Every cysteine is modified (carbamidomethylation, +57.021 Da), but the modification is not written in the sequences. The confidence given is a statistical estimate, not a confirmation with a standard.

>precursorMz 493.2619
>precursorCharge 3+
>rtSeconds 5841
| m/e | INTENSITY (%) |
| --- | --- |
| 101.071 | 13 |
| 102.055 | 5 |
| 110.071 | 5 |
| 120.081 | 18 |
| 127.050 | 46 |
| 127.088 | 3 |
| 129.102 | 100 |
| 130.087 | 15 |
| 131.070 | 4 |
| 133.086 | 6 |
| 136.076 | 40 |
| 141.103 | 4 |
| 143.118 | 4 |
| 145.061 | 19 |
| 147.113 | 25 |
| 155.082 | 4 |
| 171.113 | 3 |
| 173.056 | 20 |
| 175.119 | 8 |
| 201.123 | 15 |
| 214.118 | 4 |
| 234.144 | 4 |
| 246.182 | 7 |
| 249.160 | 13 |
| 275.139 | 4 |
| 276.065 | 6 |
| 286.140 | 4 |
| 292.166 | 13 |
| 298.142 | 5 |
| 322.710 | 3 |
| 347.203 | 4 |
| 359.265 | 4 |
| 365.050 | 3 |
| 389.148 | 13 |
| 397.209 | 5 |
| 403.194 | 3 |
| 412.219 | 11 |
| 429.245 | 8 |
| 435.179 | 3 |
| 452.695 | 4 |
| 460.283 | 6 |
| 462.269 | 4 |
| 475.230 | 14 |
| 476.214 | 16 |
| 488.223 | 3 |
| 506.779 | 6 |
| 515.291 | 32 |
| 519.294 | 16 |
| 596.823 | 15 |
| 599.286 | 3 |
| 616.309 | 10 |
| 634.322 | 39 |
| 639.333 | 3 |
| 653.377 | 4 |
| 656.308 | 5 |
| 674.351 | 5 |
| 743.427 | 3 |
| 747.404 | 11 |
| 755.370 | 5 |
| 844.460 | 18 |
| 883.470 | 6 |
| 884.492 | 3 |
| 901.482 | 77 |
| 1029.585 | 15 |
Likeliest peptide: GDLYKGPIDCLVK, firm, 99%
Calculated monoisotopic mass: 1476.7647 Da | Mass error: -0.5 ppm | Explained intensity: 66% | Bonds covered: 11 of 12 | Protein match: Mitochondrial oxaloacetate transport protein (OAC1, P32332) | Location: 262-274 | Measured neutral mass: 1476.764 Da
Peak assignments: 129.102 y1-H2O, 901.482 y8, 136.076 immonium Y, 634.322 b6, 515.291 y9++, 147.113 y1, 173.056 b2, 145.061 a2, 844.460 b8, 519.294 y4, 130.087 y1-NH3, 596.823 y10++, 1029.585 y9, 389.148 int(IDC), 292.166 int(YK), 747.404 y6, 616.309 b6-H2O, 246.182 y2, 883.470 y8-H2O, 276.065 int(DC), 506.779 y9-NH3++, 359.265 y3, 462.269 int(LYKG), 155.082 int(GP), 286.140 b3, 127.088 int(GP-CO), 599.286 int(PIDCL)

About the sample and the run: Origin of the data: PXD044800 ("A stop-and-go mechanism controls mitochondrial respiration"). The sample analysed here came from Saccharomyces cerevisiae. The sample: material: mitochondria. Proteolysis was carried out with trypsin. Spectrometer: Orbitrap Exploris 480.